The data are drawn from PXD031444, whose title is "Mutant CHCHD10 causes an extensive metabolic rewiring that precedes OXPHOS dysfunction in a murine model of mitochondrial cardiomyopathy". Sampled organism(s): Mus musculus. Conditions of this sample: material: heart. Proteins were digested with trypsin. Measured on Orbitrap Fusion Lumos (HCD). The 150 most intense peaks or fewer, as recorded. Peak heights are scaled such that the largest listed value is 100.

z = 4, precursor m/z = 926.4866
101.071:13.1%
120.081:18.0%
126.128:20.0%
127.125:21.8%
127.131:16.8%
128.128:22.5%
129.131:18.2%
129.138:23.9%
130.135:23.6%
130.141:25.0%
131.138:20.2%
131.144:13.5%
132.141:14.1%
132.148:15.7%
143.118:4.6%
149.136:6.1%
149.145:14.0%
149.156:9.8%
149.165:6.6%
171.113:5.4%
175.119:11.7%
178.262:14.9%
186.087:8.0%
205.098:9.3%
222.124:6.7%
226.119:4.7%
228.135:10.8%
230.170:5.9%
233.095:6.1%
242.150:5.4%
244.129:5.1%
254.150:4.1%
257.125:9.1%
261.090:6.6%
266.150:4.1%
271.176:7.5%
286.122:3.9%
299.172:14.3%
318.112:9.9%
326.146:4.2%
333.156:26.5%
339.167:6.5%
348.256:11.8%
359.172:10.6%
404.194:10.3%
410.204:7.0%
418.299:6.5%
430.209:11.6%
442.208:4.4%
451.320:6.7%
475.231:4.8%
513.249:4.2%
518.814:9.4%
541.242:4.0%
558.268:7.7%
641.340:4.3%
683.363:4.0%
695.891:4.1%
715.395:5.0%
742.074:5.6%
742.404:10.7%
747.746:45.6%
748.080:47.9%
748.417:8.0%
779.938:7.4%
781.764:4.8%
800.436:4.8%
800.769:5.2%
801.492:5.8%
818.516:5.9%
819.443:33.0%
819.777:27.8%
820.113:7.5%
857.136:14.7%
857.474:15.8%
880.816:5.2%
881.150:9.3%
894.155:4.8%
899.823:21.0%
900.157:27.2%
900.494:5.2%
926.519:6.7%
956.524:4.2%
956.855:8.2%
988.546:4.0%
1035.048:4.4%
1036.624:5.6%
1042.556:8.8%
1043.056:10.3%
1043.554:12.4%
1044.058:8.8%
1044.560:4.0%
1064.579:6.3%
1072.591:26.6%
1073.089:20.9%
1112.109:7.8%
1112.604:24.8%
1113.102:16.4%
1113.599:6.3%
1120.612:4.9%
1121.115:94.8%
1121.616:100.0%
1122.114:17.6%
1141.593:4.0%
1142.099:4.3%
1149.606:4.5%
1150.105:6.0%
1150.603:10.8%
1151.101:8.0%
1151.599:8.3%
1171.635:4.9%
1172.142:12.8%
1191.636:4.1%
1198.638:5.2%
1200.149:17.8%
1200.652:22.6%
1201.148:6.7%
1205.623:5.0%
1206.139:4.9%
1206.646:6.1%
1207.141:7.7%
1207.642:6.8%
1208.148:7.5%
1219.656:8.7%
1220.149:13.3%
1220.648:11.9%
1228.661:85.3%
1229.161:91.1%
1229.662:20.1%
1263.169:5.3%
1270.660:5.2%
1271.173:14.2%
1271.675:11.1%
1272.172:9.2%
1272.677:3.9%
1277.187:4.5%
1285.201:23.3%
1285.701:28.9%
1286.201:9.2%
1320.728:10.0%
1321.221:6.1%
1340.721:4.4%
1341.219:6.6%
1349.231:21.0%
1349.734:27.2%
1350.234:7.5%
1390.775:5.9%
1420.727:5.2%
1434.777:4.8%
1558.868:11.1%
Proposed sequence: FGQAATMEGIGAIGGTPPAFNRPAPGAEFAPNK[+304.2071]R, 0.99
Modifications: a TMTpro tag on K33 | Molecular formula: C159[13C]7H257N45[15N]2O47S | Theoretical neutral mass: 3701.9061 Da | Error: +3.0 ppm | Intensity explained: 78% | Protein match: Non-POU domain-containing octamer-binding protein (Nono, Q99K48) | Residues: 437-470 | Residues whose order the peaks leave open: F1-G2, T6-E8, G9-I10, P18-A19, F20-R22, P23-A24, P25-E28, F29-A30, P31-K33
Labelled peaks:
* 1121.616 = y18²⁺+i
* 1121.115 = y18²⁺
* 1229.161 = y21²⁺+i
* 1228.661 = y21²⁺
* 748.080 = y18³⁺+i
* 747.746 = y18³⁺
* 819.443 = y21³⁺
* 1285.701 = y22²⁺+i
* 819.777 = y21³⁺+i
* 900.157 = y24³⁺+i
* 1349.734 = y24²⁺+i
* 1072.591 = y17²⁺
* 333.156 = b3
* 130.141 = reporter
* 1112.604 = y18-NH3²⁺
* 129.138 = reporter
* 130.135 = reporter
* 1285.201 = y22²⁺
* 1200.652 = y20²⁺+i
* 128.128 = reporter
* 127.125 = reporter
* 1349.231 = y24²⁺
* 899.823 = y24³⁺
* 1073.089 = y17²⁺+i
* 131.138 = reporter
* 1229.662 = y21²⁺+2i
* 126.128 = reporter
* 129.131 = reporter
* 120.081 = imm(F)
* 1200.149 = y20²⁺
* 1122.114 = y18²⁺+2i
* 127.131 = reporter
* 1113.102 = y18-NH3²⁺+i
* 857.474 = y22³⁺+i
* 132.148 = reporter
* 857.136 = y22³⁺
* 299.172 = int. GIGA
* 132.141 = reporter
* 131.144 = reporter
* 101.071 = imm(Q)
* 1172.142 = y19²⁺+i
* 175.119 = y1
* 430.209 = int. PAFN
* 1558.868 = y12
* 228.135 = int. GIG
* 404.194 = b4
* 1320.728 = y23²⁺
* 318.112 = int. MEG
* 518.814 = y6²⁺
* 881.150 = y23³⁺+i
* 205.098 = b2
* 1286.201 = y22²⁺+2i
* 257.125 = int. GQA
* 956.855 = y26³⁺+i
* 186.087 = int. GQ
* 748.417 = y18³⁺+2i
* 1112.109 = y18-H2O²⁺
* 558.268 = b6-H2O
* 820.113 = y21³⁺+2i
* 1350.234 = y24²⁺+2i
* 779.938 = y12²⁺
* 1201.148 = y20²⁺+2i
* 1341.219 = y24-NH3²⁺+i
* 261.090 = int. ME
* 1113.599 = y18-NH3²⁺+2i
* 1321.221 = y23²⁺+i
* 233.095 = int. TM
* 818.516 = y4
* 1390.775 = y10
* 801.492 = y4-NH3
* 1036.624 = y6
* 171.113 = int. GI
* 242.150 = int. IGA
* 900.494 = y24³⁺+2i
* 800.769 = y20³⁺+i
* 880.816 = y23³⁺
* 244.129 = int. AAT
* 715.395 = y17³⁺
* 1171.635 = y19²⁺
* 475.231 = b5
* 800.436 = y20³⁺
* 226.119 = int. APG
* 143.118 = int. GI-CO
* 1340.721 = y24-NH3²⁺
* 956.524 = y26³⁺
* 1191.636 = y20-NH3²⁺
* 266.150 = int. PPA
* 695.891 = y10²⁺
* 988.546 = y15²⁺
* 683.363 = int. PPAFNR